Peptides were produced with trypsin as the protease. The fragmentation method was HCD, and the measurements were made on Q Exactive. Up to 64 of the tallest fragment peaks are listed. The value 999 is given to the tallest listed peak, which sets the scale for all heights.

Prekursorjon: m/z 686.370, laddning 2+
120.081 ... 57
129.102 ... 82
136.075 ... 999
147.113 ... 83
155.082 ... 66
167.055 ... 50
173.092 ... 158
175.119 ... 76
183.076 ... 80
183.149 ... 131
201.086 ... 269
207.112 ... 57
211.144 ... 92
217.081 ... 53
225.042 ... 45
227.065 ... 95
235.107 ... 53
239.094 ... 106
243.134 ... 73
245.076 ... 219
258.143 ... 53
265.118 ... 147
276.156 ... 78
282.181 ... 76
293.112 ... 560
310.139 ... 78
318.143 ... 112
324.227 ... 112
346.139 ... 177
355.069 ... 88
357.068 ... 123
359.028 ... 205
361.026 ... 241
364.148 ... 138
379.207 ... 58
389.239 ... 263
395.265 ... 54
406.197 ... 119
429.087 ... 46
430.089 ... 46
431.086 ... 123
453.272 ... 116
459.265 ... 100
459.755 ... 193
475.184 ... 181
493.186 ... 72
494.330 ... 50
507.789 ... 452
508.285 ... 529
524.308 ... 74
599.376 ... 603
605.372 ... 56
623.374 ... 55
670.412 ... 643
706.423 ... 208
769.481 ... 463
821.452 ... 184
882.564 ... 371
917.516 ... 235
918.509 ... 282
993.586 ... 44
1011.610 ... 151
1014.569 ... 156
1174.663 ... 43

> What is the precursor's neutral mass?
1370.725 Da. Working: subtract the proton mass 1.00728 from the m/z, then multiply by 2.

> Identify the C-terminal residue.
R, arginine.

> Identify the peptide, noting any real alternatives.
EDLPPNTLLGFR (very high)

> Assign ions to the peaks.
507.79 is y9^2+; 917.52 is y8; 245.08 is b2; 706.42 is y6; 1014.57 is y9; 459.27 is y8^2+; 227.07 is b2-H2O; 175.12 is y1; 379.21 is y3; 120.08 is imm. F; 605.37 is y5; 217.08 is a2